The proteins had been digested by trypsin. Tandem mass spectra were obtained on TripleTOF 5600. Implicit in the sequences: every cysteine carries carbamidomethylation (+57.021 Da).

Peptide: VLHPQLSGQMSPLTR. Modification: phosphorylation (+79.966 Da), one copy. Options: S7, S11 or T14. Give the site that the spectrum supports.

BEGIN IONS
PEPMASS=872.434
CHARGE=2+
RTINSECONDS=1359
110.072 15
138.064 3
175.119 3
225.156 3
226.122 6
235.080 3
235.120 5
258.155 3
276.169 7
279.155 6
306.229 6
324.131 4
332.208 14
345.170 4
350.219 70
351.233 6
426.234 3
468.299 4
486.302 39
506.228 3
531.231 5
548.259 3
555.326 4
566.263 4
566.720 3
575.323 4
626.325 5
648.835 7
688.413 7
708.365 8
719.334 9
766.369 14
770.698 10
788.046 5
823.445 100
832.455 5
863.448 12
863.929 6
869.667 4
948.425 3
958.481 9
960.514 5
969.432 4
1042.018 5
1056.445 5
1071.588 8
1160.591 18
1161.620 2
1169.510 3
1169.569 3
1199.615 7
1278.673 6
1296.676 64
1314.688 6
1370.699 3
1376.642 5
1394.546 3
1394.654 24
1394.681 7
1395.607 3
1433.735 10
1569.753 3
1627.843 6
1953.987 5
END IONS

On the basis of y2 at 276.169 and y4 at 486.302, the site that fits is S11, not T14. Placement on S11 fits b8 at 832.455, b9 at 960.514 and y8 at 969.432; placement on S7 does not. The location is S11: VLHPQLSGQMS(+79.97)PLTR.

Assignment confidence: almost certain, 99%
Matched peaks:
110.072,Imm-H
175.119,y1
235.120,int. HP
258.155,y2-H2O
276.169,y2
332.208,b3-H2O
350.219,b3
426.234,int. PQLS
468.299,y4-H2O
486.302,y4
555.326,y5-H3PO4
575.323,b5
648.835,y12-H3PO4^2
688.413,b6
766.369,y13^2
823.445,parent-H3PO4^2
832.455,b8
863.929,parent-NH3^2
958.481,y9-H3PO4
960.514,b9
969.432,y8
1056.445,y9
1160.591,b11-H3PO4
1199.615,y11-H3PO4
1296.676,y12-H3PO4
1370.699,b13-H3PO4
1376.642,y12-H2O
1394.654,y12
1433.735,y13-H3PO4
1569.753,b14